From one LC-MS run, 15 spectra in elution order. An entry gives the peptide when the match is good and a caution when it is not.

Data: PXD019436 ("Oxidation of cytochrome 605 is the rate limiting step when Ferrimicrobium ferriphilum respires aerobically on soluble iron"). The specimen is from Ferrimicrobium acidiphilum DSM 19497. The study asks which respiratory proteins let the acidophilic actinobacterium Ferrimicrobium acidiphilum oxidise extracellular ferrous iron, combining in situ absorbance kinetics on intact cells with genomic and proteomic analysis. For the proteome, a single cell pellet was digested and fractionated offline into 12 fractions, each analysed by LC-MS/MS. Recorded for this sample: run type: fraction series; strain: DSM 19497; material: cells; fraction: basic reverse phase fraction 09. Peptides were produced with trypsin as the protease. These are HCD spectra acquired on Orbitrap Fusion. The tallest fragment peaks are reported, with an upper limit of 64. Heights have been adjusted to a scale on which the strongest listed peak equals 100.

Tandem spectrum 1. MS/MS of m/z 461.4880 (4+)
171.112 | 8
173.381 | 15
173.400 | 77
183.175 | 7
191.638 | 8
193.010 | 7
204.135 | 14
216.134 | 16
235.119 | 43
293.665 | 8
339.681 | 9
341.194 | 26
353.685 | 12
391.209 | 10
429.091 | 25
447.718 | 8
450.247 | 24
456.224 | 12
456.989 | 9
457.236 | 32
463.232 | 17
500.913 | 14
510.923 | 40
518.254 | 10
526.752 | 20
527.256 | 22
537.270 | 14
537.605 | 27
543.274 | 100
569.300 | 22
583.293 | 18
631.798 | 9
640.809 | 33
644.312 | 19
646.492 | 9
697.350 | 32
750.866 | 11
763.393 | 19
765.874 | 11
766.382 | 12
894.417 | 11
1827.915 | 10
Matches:
* SKPHLN(+0.98)IGTMGHIDHGK, 99%
Chemical formula: C79H127N25O24S | Calculated mass: 1841.9207 Da | Matched intensity: 68% | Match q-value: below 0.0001 | Order not fixed by the main ion series: S1-K2, G8-T9, G16-K17
What each peak is: 543.274 is y15+++, 235.119 is int(PH), 510.923 is y14+++, 640.809 is y12++, 697.350 is y13++, 457.236 is parent-NH3++++, 341.194 is y3+, 450.247 is b4+, 527.256 is y10++ iso1, 569.300 is y5+, 526.752 is y10++, 763.393 is y7+, 583.293 is y11++, 463.232 is int(PHLN(+0.98)), 216.134 is b2+, 204.135 is y2+, 766.382 is y14++ iso1, 353.685 is y6++, 456.224 is y4+, 765.874 is y14++, 894.417 is y8+, 631.798 is y12-H2O++, 456.989 is parent-H2O++++, 339.681 is b6++, 171.112 is int(IG), 447.718 is y8++

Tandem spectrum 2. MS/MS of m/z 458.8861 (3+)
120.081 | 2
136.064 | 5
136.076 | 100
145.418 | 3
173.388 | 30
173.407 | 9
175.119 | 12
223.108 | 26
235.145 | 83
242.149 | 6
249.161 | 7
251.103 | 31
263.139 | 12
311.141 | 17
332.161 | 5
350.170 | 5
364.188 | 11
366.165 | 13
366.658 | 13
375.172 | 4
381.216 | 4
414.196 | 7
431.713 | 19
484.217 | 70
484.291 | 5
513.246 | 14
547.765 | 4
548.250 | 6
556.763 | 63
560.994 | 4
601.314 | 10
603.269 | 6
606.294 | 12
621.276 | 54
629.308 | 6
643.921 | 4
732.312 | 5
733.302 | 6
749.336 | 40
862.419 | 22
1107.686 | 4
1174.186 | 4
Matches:
* YVSYLQHPN(-17.03)DR, 70%
What each peak is: 136.076 is imm. Y, 235.145 is a2+, 484.217 is y4+, 556.763 is y9++, 621.276 is y5+, 749.336 is y6+, 251.103 is int(SY), 223.108 is int(SY-CO), 862.419 is y7+, 431.713 is y7++, 311.141 is y5++, 513.246 is y8++, 366.165 is y6-H2O++, 366.658 is y6-NH3++, 606.294 is y10++, 263.139 is b2+, 175.119 is y1+, 364.188 is int(SYL), 242.149 is int(LQ), 548.250 is y9-NH3++, 603.269 is y5-H2O+, 350.170 is b3+, 332.161 is b3-H2O+, 732.312 is y6-NH3+, 375.172 is y6++

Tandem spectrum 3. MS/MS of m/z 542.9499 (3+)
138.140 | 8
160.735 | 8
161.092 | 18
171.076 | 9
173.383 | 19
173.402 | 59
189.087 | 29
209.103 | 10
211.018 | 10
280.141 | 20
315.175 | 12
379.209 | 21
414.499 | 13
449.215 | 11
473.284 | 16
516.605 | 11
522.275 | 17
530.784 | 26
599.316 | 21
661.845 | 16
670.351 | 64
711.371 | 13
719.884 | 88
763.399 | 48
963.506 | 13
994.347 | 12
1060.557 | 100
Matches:
* TSVAAHPGFANTGLQR, 90%
Chemical formula: C70H111N23O22 | Calculated mass: 1625.8274 Da | Matched intensity: 72% | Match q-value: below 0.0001 | Termini: one end was not made by the enzyme | Order not fixed by the main ion series: G8-T12, G13-R16
What each peak is: 1060.557 is y10+, 719.884 is y14++, 670.351 is y13++, 763.399 is y15++, 189.087 is b2+, 530.784 is y10++, 379.209 is int(VAAH), 599.316 is y11++, 280.141 is int(AAH), 161.092 is a2+, 473.284 is y4+, 711.371 is y14-NH3++, 963.506 is y9+, 209.103 is int(AH), 171.076 is b2-H2O+

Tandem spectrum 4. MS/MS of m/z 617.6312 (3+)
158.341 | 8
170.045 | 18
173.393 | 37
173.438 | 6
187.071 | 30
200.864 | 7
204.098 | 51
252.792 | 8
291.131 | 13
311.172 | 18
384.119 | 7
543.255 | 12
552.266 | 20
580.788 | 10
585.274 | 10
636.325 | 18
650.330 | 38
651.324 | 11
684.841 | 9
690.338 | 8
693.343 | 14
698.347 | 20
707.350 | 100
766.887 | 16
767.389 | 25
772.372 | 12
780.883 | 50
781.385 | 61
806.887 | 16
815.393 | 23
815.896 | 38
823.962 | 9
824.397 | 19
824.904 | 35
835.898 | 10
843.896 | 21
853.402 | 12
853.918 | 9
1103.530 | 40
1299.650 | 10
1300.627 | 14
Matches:
* LDQGGHLTHGSPVNFSGQ, 90%
Chemical formula: C79H119N25O27 | Calculated mass: 1849.8707 Da | Matched intensity: 65% | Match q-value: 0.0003 | Termini: one end was not made by the enzyme | Order not fixed by the main ion series: L1-S11, P12-V13, G17-Q18
What each peak is: 707.350 is b14++, 781.385 is b15++ iso1, 204.098 is y2+, 780.883 is b15++, 1103.530 is b11+, 815.896 is b16-H2O++ iso1, 650.330 is b13++, 824.904 is b16++ iso1, 187.071 is y2-NH3+, 815.393 is b16-H2O++, 698.347 is b14-H2O++, 552.266 is b11++, 824.397 is b16++, 311.172 is int(PVN), 291.131 is y3+, 772.372 is b15-NH3++, 1299.650 is b13+

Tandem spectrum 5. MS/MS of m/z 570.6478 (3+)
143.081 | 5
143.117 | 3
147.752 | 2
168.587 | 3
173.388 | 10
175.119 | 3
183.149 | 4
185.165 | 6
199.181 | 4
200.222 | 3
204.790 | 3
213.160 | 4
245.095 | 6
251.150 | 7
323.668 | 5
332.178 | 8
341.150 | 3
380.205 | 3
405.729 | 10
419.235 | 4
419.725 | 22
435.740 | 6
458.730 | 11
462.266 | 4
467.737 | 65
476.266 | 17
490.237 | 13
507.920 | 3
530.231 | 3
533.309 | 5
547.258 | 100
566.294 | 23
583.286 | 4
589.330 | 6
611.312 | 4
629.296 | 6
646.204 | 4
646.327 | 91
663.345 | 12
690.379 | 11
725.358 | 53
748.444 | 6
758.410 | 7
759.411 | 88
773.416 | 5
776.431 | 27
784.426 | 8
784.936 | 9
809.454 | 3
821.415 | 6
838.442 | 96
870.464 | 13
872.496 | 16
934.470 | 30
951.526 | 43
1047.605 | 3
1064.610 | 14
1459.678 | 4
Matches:
* AAGGKPENILLVGNNSR, 99%
Chemical formula: C72H124N24O24 | Calculated mass: 1708.9220 Da | Matched intensity: 65% | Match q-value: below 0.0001 | Termini: one end was not made by the enzyme | Order not fixed by the main ion series: G3-E7, N14-S16
What each peak is: 547.258 is y5+, 838.442 is b9+, 646.327 is y6+, 759.411 is y7+, 725.358 is b8+, 951.526 is b10+, 419.725 is b9++, 476.266 is b10++, 872.496 is y8+, 1064.610 is b11+, 490.237 is y4+, 784.426 is y15++, 185.165 is int(LV-CO), 821.415 is b9-NH3+, 629.296 is y6-NH3+, 143.081 is b2+, 323.668 is y6++, 213.160 is int(LV), 611.312 is b7+, 175.119 is y1+, 380.205 is y7++, 530.231 is y5-NH3+

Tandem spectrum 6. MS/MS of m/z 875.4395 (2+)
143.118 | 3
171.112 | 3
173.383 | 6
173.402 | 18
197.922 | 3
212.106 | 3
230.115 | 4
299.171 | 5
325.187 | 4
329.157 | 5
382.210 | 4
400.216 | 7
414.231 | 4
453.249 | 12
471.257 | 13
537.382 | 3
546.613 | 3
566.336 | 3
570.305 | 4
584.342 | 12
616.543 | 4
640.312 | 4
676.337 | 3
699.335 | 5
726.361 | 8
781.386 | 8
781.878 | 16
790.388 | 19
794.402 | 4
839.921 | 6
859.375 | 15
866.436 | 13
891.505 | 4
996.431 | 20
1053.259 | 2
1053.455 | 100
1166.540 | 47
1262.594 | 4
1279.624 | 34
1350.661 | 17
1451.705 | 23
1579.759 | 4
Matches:
* AVQTALIGHC(+57.02)ELQGN(-17.03)R, 65%
What each peak is: 1053.455 is y9+, 1166.540 is y10+, 1279.624 is y11+, 1451.705 is y13+, 996.431 is y8+, 790.388 is y14++, 1350.661 is y12+, 781.878 is y14-NH3++, 859.375 is y7+, 866.436 is parent-H2O++, 471.257 is b5+, 584.342 is b6+, 453.249 is b5-H2O+, 781.386 is y14-H2O++, 726.361 is y13++, 400.216 is b4+, 839.921 is y15++, 299.171 is b3+, 329.157 is y3+, 699.335 is y6+, 570.305 is y5+, 1579.759 is y14+, 382.210 is b4-H2O+, 891.505 is b9+, 640.312 is y11++, 1262.594 is y11-NH3+, 230.115 is int(QT), 566.336 is b6-H2O+, 171.112 is b2+, 143.118 is a2+

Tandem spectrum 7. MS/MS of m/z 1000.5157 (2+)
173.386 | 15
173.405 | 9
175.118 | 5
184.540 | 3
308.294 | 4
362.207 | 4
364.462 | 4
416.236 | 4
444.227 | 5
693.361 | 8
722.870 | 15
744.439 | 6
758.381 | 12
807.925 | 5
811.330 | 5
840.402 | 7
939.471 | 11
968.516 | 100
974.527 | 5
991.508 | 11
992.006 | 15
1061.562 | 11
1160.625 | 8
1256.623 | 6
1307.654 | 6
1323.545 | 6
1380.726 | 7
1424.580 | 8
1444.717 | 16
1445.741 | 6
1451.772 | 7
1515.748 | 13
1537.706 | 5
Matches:
* SANLVAHM(+15.99)VSTQ(+0.98)GAAGSIIR, 85%
Chemical formula: C83H142N26O29S | Calculated mass: 1999.0157 Da | Matched intensity: 74% | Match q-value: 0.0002 | Order not fixed by the main ion series: S1-L4, T11-Q12, G13-I19
What each peak is: 968.516 is parent-CH4SO++, 1444.717 is y14+, 992.006 is parent-NH3++, 722.870 is y14++, 1515.748 is y15+, 758.381 is y15++, 991.508 is parent-H2O++, 939.471 is b9+, 1061.562 is y11+, 1160.625 is y12+, 693.361 is b7+, 1380.726 is y14-CH4SO+, 840.402 is b8+, 1307.654 is y13+, 744.439 is y8+, 974.527 is y10+, 175.118 is y1+, 807.925 is y16++

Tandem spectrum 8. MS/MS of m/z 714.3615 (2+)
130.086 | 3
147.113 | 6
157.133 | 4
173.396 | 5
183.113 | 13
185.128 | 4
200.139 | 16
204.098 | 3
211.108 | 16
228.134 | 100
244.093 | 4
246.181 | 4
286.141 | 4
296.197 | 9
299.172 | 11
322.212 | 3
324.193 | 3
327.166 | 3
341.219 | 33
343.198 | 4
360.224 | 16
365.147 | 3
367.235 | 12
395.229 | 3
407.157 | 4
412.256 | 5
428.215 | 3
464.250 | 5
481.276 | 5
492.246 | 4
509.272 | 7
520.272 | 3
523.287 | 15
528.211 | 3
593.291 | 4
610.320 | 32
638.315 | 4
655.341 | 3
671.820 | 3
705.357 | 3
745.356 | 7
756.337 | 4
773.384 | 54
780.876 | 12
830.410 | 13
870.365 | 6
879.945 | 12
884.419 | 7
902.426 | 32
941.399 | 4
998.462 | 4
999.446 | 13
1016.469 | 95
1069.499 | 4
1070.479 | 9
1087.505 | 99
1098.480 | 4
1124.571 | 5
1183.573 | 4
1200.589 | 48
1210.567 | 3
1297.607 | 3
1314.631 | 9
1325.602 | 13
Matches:
* LNLANEYSYNVK, 99%
Chemical formula: C64H98N16O21 | Calculated mass: 1426.7092 Da | Matched intensity: 82% | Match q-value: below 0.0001 | Termini: one end was not made by the enzyme | Order not fixed by the main ion series: none
What each peak is: 228.134 is b2+, 1087.505 is y9+, 1016.469 is y8+, 773.384 is y6+, 1200.589 is y10+, 341.219 is b3+, 610.320 is y5+, 902.426 is y7+, 211.108 is b2-NH3+, 200.139 is a2+, 360.224 is y3+, 523.287 is y4+, 999.446 is y8-NH3+, 299.172 is int(NLA), 1070.479 is y9-NH3+, 1314.631 is y11+, 884.419 is y7-H2O+, 509.272 is b5-NH3+, 147.113 is y1+, 412.256 is b4+, 1183.573 is y10-NH3+, 638.315 is b6-NH3+, 246.181 is y2+, 244.093 is int(NE), 1069.499 is y9-H2O+, 998.462 is y8-H2O+, 407.157 is int(NEY), 593.291 is y5-NH3+, 185.128 is int(LA), 343.198 is y3-NH3+, 157.133 is int(LA-CO), 1297.607 is y11-NH3+, 428.215 is int(LANE), 395.229 is b4-NH3+, 130.086 is y1-NH3+, 655.341 is b6+, 324.193 is b3-NH3+, 528.211 is int(YSYN), 365.147 is int(SYN), 705.357 is parent-H2O++

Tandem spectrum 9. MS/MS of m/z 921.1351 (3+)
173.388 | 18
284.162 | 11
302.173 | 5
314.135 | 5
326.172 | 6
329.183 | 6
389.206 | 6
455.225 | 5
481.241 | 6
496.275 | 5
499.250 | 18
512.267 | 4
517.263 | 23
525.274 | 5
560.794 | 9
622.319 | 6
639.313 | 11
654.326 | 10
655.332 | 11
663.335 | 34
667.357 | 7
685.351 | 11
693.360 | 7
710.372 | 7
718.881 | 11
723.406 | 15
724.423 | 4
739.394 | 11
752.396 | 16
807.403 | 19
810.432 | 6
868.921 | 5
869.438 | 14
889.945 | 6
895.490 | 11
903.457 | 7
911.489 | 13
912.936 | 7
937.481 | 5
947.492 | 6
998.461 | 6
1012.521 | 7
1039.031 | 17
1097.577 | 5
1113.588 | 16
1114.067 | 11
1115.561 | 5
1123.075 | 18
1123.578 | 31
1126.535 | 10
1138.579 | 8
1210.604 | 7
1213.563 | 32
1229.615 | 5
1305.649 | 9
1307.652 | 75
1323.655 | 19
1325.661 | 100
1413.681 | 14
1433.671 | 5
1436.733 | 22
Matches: unknown

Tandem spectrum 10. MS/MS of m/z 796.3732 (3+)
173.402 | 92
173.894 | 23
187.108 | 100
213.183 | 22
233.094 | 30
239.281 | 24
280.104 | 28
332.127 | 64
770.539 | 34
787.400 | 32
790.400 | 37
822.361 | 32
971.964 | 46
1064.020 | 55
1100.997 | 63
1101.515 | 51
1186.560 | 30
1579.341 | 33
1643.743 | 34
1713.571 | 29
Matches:
* MEAIIWDEGMGDKFHTEPIPA, 90%
Chemical formula: C107H159N25O33S2 | Calculated mass: 2386.0974 Da | Matched intensity: 49% | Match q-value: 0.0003 | Termini: one end was not made by the enzyme | Order not fixed by the main ion series: M1-E2, I5-W6, D7-I19, P20-A21
What each peak is: 187.108 is y2+, 332.127 is b3+, 1100.997 is b19++, 1064.020 is y19++, 971.964 is y17++, 1643.743 is y15+, 822.361 is y15++, 233.094 is a2+

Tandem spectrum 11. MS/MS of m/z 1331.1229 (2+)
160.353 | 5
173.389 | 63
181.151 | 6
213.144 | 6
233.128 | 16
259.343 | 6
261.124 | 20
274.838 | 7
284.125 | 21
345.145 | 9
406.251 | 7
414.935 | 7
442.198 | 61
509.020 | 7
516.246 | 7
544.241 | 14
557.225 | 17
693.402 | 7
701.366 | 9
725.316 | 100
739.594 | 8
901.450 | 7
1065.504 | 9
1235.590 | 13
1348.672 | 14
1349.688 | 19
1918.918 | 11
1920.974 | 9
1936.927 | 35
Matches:
* KAIMDAASGGYGLIDGTDTVPADPYY, 90%
Chemical formula: C118H177N27O41S | Calculated mass: 2660.2316 Da | Matched intensity: 62% | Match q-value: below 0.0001 | Termini: one end was not made by the enzyme | Order not fixed by the main ion series: K1-A7, S8-Y11, G12-V20, P21-A22
What each peak is: 725.316 is y6+, 442.198 is y3+, 1936.927 is b20+, 284.125 is int(PAD), 261.124 is int(PY), 557.225 is y4+, 233.128 is int(PY-CO), 544.241 is int(PADPY), 1918.918 is b20-H2O+, 701.366 is b7+, 345.145 is y2+, 1065.504 is b11+

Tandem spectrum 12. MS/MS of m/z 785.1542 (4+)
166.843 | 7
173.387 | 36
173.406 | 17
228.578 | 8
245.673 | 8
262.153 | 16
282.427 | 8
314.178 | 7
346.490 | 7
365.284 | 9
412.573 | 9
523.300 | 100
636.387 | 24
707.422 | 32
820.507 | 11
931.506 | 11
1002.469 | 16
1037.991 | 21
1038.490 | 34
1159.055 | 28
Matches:
* VSAFNELVAESEAADQRGEALEIAIPPGPR via the M+1 peak, 60%
What each peak is: 523.300 is y5+, 1038.490 is b20++ iso1, 707.422 is y7+, 1159.055 is b22++, 636.387 is y6+, 1037.991 is b20++, 262.153 is y5++, 1002.469 is b19++, 820.507 is y8+

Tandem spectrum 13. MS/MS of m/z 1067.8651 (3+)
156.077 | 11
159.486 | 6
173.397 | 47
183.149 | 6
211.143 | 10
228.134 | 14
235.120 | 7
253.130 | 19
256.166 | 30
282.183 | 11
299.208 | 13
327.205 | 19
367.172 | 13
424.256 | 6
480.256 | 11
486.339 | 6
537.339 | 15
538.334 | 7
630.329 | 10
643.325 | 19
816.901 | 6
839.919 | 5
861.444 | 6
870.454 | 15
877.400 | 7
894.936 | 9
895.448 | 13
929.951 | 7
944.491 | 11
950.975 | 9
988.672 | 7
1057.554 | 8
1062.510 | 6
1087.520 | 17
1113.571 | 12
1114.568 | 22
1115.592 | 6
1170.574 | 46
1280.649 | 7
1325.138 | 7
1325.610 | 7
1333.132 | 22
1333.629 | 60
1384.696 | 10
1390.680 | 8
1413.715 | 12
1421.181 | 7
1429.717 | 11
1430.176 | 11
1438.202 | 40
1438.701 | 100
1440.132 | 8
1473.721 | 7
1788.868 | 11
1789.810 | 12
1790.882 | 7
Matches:
* VGVAPLPTFSGHSYPGYSTIGGWNLYINPH, 90%
Chemical formula: C151H213N37O41 | Calculated mass: 3200.5720 Da | Matched intensity: 63% | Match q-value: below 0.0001 | Termini: one end was not made by the enzyme | Order not fixed by the main ion series: V1-V3, P7-Y14, P15-S18, T19-I20, G21-W23, N24-L25
What each peak is: 1438.701 is y26++ iso1, 1333.629 is y24++ iso1, 1170.574 is y10+, 1438.202 is y26++, 256.166 is b3+, 1333.132 is y24++, 253.130 is y2+, 643.325 is y5+, 327.205 is b4+, 870.454 is y7+, 537.339 is b6+, 228.134 is int(GVA), 299.208 is a4+, 367.172 is y3+, 1413.715 is b14+, 1788.868 is y16+, 282.183 is int(APL), 480.256 is y4+, 156.077 is y1+, 1384.696 is y12+, 950.975 is b19-H2O++, 894.936 is y16++, 1473.721 is y27++, 235.120 is y2-H2O+, 424.256 is b5+

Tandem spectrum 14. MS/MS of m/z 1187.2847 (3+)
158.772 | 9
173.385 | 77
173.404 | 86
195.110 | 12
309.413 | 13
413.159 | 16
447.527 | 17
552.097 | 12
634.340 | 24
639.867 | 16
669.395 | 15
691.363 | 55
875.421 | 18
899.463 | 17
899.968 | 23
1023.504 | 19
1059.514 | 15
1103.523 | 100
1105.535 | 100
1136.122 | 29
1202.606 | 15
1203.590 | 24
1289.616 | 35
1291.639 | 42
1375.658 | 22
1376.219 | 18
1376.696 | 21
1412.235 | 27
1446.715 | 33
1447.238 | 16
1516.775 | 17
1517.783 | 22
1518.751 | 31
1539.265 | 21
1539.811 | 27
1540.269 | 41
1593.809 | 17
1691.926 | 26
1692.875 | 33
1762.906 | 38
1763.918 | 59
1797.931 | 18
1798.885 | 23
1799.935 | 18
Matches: unidentified

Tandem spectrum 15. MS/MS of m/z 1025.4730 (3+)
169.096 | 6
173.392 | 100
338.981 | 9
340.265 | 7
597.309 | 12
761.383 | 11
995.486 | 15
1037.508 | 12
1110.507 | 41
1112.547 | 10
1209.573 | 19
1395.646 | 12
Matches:
* FAHQIPDIDPDETAEWVDSFDSLVDGR, 90%
Chemical formula: C136H196N34O48 | Calculated mass: 3073.3941 Da | Matched intensity: 48% | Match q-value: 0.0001 | Termini: one end was not made by the enzyme | Order not fixed by the main ion series: F1-I5, P6-D9, P10-E15, S19-F20, D21-R27
What each peak is: 1110.507 is y10+, 1209.573 is y11+, 995.486 is y9+, 597.309 is b5+, 1037.508 is b9+, 1395.646 is y12+, 761.383 is y7+